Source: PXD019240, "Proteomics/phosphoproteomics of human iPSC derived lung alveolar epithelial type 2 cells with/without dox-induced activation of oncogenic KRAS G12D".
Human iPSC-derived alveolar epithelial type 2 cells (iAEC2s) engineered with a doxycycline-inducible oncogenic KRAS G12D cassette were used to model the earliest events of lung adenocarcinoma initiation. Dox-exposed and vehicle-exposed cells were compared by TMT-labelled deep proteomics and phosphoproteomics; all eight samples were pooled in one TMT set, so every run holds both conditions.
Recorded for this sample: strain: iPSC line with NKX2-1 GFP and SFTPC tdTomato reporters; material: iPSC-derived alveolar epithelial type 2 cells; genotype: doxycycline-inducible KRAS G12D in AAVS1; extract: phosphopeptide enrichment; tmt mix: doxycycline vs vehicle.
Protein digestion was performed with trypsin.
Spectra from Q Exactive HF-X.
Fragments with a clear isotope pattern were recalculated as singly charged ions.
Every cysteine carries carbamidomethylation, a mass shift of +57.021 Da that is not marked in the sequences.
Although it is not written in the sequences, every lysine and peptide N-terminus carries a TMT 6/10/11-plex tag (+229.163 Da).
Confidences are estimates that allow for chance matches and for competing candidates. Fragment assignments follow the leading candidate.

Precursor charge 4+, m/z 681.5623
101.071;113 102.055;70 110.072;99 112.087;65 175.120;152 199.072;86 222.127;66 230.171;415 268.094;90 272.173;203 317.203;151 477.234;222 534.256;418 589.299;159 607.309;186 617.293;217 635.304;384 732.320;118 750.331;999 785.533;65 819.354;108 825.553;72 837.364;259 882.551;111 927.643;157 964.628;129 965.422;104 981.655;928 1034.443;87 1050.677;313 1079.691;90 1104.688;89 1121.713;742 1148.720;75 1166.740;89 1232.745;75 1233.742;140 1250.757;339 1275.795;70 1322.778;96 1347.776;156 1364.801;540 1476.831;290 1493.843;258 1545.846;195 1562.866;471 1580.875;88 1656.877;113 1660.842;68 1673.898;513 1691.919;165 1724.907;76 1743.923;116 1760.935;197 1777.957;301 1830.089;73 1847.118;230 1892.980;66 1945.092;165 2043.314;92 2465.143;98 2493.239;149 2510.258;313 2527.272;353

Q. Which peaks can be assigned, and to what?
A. 175.120 -> y(1) +R; 272.173 -> y(2) +P; 785.533 -> y(4) +KR; 981.655 -> y(6) +PV; 317.203 -> b(1) +S; 477.234 -> b(2) +C; 534.256 -> b(3) +G; 635.304 -> b(4) +T; 750.331 -> b(5) +D; 837.364 -> b(6) +S; 965.422 -> b(7) +Q; 964.628 -> y(6)-17; 1050.677 -> y(7)-98; 1121.713 -> y(8)-98; 1250.757 -> y(9)-98; 1364.801 -> y(10)-98; 1493.843 -> y(11)-98; 1660.842 -> y(12)-98; 617.293 -> b(4)-18; 732.320 -> b(5)-18; 819.354 -> b(6)-18; 1034.443 -> b(8)-98; 607.309 -> a(4); 101.071 -> Imm-Q; 102.055 -> Imm-E; 112.087 -> Imm-R-17; 230.171 -> cleaved tag

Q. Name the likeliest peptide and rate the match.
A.
#1 SCGTDSQS(ph)ENEAS(ph)PVKRPR [98%]